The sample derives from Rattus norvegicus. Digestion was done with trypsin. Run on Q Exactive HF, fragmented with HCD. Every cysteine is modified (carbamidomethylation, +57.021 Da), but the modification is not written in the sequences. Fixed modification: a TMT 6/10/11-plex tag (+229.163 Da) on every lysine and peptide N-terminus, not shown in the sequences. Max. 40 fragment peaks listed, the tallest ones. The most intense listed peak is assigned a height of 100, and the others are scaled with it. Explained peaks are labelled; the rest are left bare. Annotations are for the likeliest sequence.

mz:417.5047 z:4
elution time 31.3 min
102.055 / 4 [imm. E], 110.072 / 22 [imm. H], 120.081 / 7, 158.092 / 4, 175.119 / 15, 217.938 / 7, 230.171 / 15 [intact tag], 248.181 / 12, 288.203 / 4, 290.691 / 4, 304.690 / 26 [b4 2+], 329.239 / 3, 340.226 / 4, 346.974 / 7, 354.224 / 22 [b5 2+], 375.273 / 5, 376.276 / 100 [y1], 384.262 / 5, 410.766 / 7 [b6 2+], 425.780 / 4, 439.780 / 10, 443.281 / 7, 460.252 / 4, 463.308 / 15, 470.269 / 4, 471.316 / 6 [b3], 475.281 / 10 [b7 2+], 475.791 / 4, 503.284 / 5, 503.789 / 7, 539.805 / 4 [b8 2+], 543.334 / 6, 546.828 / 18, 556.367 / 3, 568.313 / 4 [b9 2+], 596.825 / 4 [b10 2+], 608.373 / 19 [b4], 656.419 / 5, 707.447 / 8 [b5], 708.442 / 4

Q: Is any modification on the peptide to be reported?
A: Modifications to report: none.

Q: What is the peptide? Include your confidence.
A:
- AIGHVIEEGGVK, 99%

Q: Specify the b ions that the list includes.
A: b3, b4, b5, b6, b7, b8, b9 and b10.

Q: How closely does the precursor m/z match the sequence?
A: The calculated m/z comes out at 417.5028, for an error of +4.6 ppm.

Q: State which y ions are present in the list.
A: y1.

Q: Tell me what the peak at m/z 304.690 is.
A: It is b4 2+ at m/z 304.690: the first 4 residues (AIGH), charge 2+.